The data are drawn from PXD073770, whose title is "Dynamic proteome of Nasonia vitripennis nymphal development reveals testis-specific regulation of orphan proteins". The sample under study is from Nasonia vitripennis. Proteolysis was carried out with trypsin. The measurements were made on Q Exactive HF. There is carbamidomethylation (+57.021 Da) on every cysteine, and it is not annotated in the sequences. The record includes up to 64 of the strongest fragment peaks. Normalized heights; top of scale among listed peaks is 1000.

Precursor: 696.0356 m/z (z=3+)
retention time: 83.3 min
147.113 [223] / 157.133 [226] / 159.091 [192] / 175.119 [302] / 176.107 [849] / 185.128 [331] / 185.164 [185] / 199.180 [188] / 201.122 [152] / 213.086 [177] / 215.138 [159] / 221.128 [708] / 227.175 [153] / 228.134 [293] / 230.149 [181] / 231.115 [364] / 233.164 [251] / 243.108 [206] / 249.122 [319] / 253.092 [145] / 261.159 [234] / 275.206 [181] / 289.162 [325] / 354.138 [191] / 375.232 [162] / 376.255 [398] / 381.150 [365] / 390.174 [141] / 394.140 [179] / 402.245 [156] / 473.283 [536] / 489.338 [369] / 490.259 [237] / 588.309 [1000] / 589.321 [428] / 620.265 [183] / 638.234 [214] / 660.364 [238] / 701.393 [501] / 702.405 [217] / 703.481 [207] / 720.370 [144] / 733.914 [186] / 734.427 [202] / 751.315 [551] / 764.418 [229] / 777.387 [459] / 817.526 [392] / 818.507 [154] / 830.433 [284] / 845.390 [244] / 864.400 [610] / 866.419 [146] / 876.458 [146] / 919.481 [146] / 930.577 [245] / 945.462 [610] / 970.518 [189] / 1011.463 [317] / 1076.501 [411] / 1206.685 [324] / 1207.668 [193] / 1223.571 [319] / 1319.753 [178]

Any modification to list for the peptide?
Yes. The peptide carries the following: oxidation on M9.

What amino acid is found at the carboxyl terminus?
K (lysine).

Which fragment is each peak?
147.113,y1
221.128,a2
231.115,b2-H2O
249.122,b2
275.206,y2
376.255,y3
390.174,internal-NQF
489.338,y4
620.265,b5
733.914,y12 2+
919.481,y15 2+
1206.685,y10
1319.753,y11

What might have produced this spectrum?
FTENQFLEM(ox)LNTIITKK (near certain, 99%)
Apparently also in the isolation window: DHQPCIIFMDEIDAIGGR, 3+, precursor 696.33. Ions: y1 175.119, b2 253.092, y3 289.162, b3 381.150, y4 402.245, y5 473.283, y6 588.309, b5 638.234, y7 701.393, b6 751.315, y8 830.433, b7 864.400, y9 945.462, b8 1011.463, y10 1076.501, y11 1223.571